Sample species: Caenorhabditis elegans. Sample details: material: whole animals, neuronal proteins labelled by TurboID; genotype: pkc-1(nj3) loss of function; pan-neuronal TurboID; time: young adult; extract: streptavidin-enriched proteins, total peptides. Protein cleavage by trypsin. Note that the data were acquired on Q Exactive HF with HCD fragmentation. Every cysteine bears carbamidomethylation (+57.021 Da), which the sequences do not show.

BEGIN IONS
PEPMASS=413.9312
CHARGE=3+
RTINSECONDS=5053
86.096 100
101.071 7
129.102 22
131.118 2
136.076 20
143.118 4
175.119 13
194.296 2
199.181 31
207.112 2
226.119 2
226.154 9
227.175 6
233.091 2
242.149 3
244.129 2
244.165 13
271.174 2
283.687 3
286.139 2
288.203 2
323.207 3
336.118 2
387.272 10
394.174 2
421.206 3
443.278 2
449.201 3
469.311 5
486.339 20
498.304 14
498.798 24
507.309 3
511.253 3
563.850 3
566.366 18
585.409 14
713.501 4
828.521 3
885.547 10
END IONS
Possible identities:
  LLQGDKVVVLR (confidence 0.99)
PTMs: none
Calculated monoisotopic mass: 1238.7711 Da
Mass error: +0.6 ppm
Explained intensity: 70%
Organism: Caenorhabditis elegans
Observed mass: 1238.772 Da
Peaks accounted for: 86.10 imm L/I | 101.07 imm Q | 175.12 y1 | 199.18 a2 | 227.18 b2 | 242.15 int LQ | 244.13 int DK | 271.17 y2-NH3 | 288.20 y2 | 387.27 y3 | 443.28 y8^2 | 469.31 y4-NH3 | 486.34 y4 | 498.30 y9-H2O^2 | 498.80 y9-NH3^2 | 507.31 y9^2 | 563.85 y10^2 | 585.41 y5 | 713.50 y6 | 828.52 y7 | 885.55 y8